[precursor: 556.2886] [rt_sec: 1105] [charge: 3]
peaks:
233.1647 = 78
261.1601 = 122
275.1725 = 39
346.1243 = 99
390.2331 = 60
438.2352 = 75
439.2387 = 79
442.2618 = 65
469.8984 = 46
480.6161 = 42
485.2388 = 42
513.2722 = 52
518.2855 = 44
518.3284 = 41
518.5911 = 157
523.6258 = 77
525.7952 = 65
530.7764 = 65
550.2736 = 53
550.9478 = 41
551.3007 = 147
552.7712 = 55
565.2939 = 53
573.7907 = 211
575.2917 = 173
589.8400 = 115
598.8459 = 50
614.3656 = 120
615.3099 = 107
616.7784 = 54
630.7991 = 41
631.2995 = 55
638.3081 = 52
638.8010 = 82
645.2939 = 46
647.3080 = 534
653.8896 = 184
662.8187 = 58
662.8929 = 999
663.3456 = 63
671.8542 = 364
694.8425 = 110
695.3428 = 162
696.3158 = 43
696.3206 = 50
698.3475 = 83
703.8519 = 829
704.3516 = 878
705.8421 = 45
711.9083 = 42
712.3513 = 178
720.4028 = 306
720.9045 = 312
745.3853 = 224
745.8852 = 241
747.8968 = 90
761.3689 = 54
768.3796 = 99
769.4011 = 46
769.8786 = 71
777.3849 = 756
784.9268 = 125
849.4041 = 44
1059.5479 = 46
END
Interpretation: IFLM(ox)SPLHHHYQK, 99%
PTMs: oxidation on M4
Formula: C78H115N21O18S
Monoisotopic mass: 1665.8450 Da
Precursor error: -0.6 ppm
Explained intensity: 57%
Bond coverage: 10 of 12
Precursor neutral mass: 1665.844 Da
Explained peaks: 233.16 a2, 261.16 b2, 275.17 y2, 438.24 y3, 518.59 y12³⁺, 573.79 y9²⁺, 575.29 y4, 615.31 b10²⁺, 638.31 y10-H2O²⁺, 638.80 y10-NH3²⁺, 647.31 y10²⁺, 671.85 y11-CH4SO²⁺, 694.84 y11-H2O²⁺, 695.34 y11-NH3²⁺, 703.85 y11²⁺, 704.35 y11²⁺ isotope, 712.35 y5, 745.39 y12-CH4SO²⁺, 745.89 y12-CH4SO²⁺ isotope, 768.38 y12-H2O²⁺, 777.38 y12²⁺, 849.40 y6, 1059.55 y8

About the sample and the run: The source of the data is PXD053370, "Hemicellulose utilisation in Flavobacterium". Species: Flavobacterium sp. F52. Sample conditions: strain: DSM2064 (UW101); material: whole cells; medium: minimal A medium with xyloglucan. Cleavage enzyme: trypsin. The instrument was Orbitrap Fusion.